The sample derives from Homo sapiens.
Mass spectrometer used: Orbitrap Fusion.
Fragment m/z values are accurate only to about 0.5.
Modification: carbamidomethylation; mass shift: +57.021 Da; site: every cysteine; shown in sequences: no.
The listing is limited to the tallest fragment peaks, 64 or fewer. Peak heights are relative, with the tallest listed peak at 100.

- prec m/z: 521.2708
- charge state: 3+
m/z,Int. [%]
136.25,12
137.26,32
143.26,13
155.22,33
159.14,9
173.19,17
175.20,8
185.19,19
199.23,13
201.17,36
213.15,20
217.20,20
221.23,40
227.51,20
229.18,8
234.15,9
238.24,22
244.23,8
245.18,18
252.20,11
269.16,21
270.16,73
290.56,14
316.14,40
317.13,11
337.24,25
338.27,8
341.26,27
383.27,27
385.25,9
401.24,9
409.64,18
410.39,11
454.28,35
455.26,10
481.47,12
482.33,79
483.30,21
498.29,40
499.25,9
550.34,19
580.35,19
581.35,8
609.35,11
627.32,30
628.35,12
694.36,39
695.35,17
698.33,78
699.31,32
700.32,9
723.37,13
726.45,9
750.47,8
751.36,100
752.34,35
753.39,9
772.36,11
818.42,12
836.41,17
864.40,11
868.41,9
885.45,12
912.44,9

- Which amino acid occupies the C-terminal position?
  Lysine [K].

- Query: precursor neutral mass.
  1560.791 Da [(m/z − 1.00728) × 3].

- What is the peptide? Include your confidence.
  AR(+10.01)PFPDGLAEDIDK(+8.01) (0.99)

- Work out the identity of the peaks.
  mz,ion
751.36,b7
482.33,b4
698.33,y6
270.16,y2
498.29,y4
694.36,b6
752.34,b7 13C
155.22,y1
699.31,y6 13C
627.32,y5
383.27,y3
238.24,b2
483.30,b4 13C
695.35,b6 13C
628.35,y5 13C
864.40,b8
609.35,y5-H2O
252.20,y2-H2O
868.41,y8
499.25,y4 13C

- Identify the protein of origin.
  Elongation factor 2 (EEF2, P13639), residues 606 to 619.

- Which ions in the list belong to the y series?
  y1, y2, y3, y4, y5, y6 and y8.

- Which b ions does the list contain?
  b2, b4, b6, b7 and b8.

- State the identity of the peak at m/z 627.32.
  Identity of m/z 627.32: y5 - the last 5 residues (EDIDK), charge 1+.